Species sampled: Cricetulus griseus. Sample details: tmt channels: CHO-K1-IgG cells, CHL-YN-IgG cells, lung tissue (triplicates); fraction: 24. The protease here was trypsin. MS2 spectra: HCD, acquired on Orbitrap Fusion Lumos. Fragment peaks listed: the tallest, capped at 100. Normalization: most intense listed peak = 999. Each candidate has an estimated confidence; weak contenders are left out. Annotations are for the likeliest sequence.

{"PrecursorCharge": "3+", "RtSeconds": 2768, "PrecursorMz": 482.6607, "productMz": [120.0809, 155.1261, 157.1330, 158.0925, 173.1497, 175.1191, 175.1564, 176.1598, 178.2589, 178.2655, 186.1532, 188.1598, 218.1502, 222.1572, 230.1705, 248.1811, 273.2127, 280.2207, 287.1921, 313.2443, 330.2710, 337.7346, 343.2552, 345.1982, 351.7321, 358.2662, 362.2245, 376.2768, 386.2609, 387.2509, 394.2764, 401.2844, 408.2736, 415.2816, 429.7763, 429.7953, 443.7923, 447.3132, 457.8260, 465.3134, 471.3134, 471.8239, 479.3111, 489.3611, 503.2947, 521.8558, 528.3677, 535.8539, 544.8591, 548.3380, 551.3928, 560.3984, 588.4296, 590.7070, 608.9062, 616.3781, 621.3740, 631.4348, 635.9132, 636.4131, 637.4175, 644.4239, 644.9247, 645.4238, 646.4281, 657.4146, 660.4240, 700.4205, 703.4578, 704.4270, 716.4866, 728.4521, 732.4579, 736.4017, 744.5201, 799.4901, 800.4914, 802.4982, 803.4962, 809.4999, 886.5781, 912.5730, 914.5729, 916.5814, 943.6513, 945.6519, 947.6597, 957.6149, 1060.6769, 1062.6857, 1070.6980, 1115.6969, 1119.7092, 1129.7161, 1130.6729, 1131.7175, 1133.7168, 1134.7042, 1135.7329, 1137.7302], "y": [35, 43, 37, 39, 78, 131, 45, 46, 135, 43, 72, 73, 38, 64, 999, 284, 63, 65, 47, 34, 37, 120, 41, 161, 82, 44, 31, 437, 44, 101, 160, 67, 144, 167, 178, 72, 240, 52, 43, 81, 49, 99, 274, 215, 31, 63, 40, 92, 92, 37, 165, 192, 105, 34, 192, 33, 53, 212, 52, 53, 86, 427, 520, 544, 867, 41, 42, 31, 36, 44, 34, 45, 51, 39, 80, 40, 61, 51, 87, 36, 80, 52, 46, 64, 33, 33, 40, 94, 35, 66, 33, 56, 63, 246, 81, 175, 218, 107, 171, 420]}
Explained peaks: 376.2768 [y1], 489.3611 [y2], 560.3984 [y3], 631.4348 [y4], 744.5201 [y5], 551.3928 [y6^2], 345.1982 [b1], 351.7321 [b2^2], 408.2736 [b3^2], 886.5781 [b4], 443.7923 [b4^2], 957.6149 [b5], 479.3111 [b5^2], 1070.6980 [b6], 535.8539 [b6^2], 358.2662 [y1-18], 230.1705 [whole tag]
Peptide matches:
1. [TMT6plex]-DK[TMT6plex]LAAIK[TMT6plex]	very high
Monoisotopic mass: 1444.9586 Da
Intensity explained: 29%
Bond coverage: 6 of 6
Precursor neutral mass: 1444.960 Da
Order not shown by the fragments: none